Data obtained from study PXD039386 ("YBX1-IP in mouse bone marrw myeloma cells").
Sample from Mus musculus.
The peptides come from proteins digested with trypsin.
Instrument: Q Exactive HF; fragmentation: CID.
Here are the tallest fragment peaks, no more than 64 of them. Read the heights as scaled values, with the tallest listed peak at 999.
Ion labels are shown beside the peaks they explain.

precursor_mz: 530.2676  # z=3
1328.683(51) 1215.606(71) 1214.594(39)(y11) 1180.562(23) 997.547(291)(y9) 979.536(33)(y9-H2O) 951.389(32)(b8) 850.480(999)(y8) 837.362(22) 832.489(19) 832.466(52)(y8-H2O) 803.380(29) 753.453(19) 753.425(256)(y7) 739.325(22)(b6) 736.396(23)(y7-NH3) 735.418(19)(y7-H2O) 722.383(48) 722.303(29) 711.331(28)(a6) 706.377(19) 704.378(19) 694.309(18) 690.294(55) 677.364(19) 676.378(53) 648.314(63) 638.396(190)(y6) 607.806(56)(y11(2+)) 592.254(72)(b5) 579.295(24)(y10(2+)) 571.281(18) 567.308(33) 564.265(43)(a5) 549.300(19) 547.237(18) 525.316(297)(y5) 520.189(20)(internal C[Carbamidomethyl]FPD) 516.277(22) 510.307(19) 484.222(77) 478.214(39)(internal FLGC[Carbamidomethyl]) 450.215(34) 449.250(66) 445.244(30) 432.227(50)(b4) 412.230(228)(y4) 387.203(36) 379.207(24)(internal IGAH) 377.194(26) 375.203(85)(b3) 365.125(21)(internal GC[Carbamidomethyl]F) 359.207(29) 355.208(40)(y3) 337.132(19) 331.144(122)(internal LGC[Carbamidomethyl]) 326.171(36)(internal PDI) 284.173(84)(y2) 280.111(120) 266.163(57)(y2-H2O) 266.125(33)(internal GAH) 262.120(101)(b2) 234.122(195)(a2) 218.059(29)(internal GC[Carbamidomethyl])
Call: [Carbamidomethyl]-GFLGC[Carbamidomethyl]FPDIIGAHK (prob. 0.75)
Measured neutral mass: 1587.781 Da